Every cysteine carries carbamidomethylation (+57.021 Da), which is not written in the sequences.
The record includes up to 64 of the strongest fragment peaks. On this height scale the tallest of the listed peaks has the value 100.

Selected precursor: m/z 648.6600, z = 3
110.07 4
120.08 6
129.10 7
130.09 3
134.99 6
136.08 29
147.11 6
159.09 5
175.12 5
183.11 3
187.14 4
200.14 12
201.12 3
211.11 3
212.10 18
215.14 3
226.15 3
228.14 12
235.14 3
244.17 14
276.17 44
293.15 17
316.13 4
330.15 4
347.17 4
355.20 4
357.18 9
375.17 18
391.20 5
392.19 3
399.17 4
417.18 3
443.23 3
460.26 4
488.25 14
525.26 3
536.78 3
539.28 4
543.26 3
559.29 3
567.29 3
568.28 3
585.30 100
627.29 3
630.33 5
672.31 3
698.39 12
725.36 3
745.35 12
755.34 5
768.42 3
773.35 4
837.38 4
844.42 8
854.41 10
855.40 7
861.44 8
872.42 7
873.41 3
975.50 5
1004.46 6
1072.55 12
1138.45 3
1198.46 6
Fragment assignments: 175.12 y1 | 276.17 y2 | 391.20 y3 | 488.25 y4 | 585.30 y5 | 293.15 y5^2 | 698.39 y6 | 861.44 y7 | 975.50 y8 | 1072.55 y9 | 536.78 y9^2 | 228.14 b2 | 357.18 b3 | 543.26 b4 | 672.31 b5 | 773.35 b6 | 872.42 b7 | 567.29 y5-18 | 568.28 y5-17 | 844.42 y7-17 | 211.11 b2-17 | 755.34 b6-18 | 854.41 b7-18 | 855.40 b7-17 | 200.14 a2 | 745.35 a6 | 183.11 internal TV-18 | 201.12 internal TV | 212.10 internal PN | 316.13 internal EW | 375.17 internal PNY | 399.17 internal WET-18 | 417.18 internal WET | 136.08 imm Y | 159.09 imm W
Peptide call: NLEWETVPNYLPPDTR
Confidence: 0.99
Mods: none; Chemical formula: C88H130N22O28; Calculated monoisotopic mass: 1942.9425 Da; Error: +8.1 ppm; Cleavages seen: 14 of 15

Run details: This sample is of Homo sapiens origin. Fragmentation type: HCD.